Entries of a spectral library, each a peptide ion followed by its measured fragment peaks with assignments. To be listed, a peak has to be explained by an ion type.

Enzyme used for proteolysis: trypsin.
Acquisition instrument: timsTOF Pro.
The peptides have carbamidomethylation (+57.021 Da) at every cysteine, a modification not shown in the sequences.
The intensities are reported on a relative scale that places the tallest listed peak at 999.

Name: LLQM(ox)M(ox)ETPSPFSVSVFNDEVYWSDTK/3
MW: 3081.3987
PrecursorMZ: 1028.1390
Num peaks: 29
355.234 95 b3
450.216 523 y4
502.266 114 b4
516.244 110 internal PSPFS
636.294 374 y5
714.342 245 b6-CH4SO
778.342 424 b6
799.359 872 y6
861.382 175 b7-H2O
879.391 999 b7
898.429 72 y7
1045.462 101 b9-H2O
1063.478 534 b9
1142.491 142 y9
1256.540 497 y10
1307.595 521 b11
1376.611 652 b12-H2O
1403.609 652 y11
1475.688 961 b13-H2O
1493.696 334 b13
1562.716 766 b14-H2O
1580.733 427 b14
1661.788 678 b15-H2O
1826.866 144 b16
2019.939 292 y17
2204.022 195 y19
2305.069 213 y20
2447.104 159 b21
3082.399 221 precursor
Posterior probability: 0.99

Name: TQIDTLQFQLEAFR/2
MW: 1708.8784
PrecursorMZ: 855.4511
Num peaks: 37
230.111 210 b2
322.187 70 y2
343.195 166 b3
393.225 150 y3
440.210 69 b4-H2O
441.196 33 b4-NH3
458.222 190 b4
522.265 215 y4
541.258 92 b5-H2O
559.269 237 b5
635.347 379 y5
644.360 35 a6
654.344 105 b6-H2O
655.320 38 b6-NH3
672.352 163 b6
740.889 28 y12 2+
746.387 51 y6-NH3
763.407 390 y6
782.403 41 b7-H2O
795.917 25 y13-H2O 2+
796.415 55 y13-NH3 2+
800.414 126 b7
846.446 25 precursor-H2O 2+
846.937 80 precursor-NH3 2+
910.475 774 y7
929.476 53 b8-H2O
947.481 117 b8
1021.506 140 y8-NH3
1038.533 999 y8
1151.615 408 y9
1234.651 90 y10-H2O
1252.666 139 y10
1349.681 70 y11-H2O
1367.691 507 y11
1462.758 166 y12-H2O
1480.777 298 y12
1608.831 96 y13
Posterior probability: 0.90